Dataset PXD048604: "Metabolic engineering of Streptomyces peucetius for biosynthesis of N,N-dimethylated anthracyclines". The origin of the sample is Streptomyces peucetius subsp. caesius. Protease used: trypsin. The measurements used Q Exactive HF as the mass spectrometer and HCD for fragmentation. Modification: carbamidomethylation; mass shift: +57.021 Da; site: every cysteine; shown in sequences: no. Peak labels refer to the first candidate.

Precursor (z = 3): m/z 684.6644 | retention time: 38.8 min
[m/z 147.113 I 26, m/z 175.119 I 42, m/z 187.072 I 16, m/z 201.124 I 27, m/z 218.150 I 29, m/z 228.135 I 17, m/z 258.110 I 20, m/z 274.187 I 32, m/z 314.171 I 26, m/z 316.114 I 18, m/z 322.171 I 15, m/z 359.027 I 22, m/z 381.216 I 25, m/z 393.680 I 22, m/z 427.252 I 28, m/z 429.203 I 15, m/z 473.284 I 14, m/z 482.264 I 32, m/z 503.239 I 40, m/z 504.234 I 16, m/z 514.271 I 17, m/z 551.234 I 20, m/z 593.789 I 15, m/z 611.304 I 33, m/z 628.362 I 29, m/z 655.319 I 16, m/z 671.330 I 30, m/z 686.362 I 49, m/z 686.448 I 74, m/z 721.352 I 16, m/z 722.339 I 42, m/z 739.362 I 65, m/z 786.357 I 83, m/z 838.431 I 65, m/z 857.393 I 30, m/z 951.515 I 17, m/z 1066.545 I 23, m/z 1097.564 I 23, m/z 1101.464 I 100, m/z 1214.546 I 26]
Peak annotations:
1101.464: b10
786.357: b7
739.362: y6
838.431: y7
722.339: y6-NH3
503.239: b4
611.304: y5
482.264: y4
671.330: b6
857.393: b8
218.150: y2
201.124: y2-NH3
1214.546: b11
147.113: y1
381.216: y3
1066.545: y9
393.680: b7++
551.234: b10++
258.110: internal QE
316.114: internal DAE
228.135: internal VQ
951.515: y8
187.072: internal AD
429.203: b8++
Potential peptides:
1. MTRNPADAEDLVQETYAK (0.99)
Mass error: +4.1 ppm | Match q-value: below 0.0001 | Residues the ladder does not order: M1-N4, P5-A6